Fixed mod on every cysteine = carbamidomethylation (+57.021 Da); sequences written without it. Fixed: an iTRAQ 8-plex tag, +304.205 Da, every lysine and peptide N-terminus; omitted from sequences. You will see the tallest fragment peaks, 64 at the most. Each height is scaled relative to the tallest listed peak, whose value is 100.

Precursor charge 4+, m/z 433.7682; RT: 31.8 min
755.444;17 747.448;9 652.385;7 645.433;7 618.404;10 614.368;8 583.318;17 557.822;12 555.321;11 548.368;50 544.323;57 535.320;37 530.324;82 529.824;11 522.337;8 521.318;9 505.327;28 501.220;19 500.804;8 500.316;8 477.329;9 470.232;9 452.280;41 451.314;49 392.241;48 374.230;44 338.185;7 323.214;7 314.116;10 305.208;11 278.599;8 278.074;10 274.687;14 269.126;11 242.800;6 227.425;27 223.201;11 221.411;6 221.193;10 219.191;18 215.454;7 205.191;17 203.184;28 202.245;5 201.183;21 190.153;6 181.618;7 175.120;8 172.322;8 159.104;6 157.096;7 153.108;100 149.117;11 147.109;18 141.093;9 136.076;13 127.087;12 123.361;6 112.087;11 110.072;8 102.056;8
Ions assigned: 451.314 y1+, 548.368 y2+, 274.687 y2++, 323.214 y3++, 557.822 y7++, 614.368 y8++, 392.241 b1+, 505.327 b2+, 618.404 b3+, 747.448 b4+, 452.280 b5++, 500.804 b6++, 544.323 b7++, 535.320 b7-H2O++, 477.329 a2+, 470.232 internal-ERPS, 102.056 E immonium, 112.087 R-NH3 immonium, 305.208 cleaved tag
Sequences that fit:
1. SLLERPSPPK - 99%
Modifications: only the fixed ones | Formula: C64[13C]14H134N20[15N]2O21 | Intensity explained: 39% | Bond coverage: 9 of 9 | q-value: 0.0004 | Precursor neutral mass: 1731.044 Da | Residues the ladder does not order: none

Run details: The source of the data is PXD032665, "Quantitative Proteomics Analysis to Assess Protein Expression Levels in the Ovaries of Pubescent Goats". The biological source of the sample is Capra hircus. Sample conditions: strain: Anhui white goat; material: ovary; itraq mix: prepubertal and pubertal ovaries. Proteolysis: trypsin. Note that the instrument was Q Exactive HF.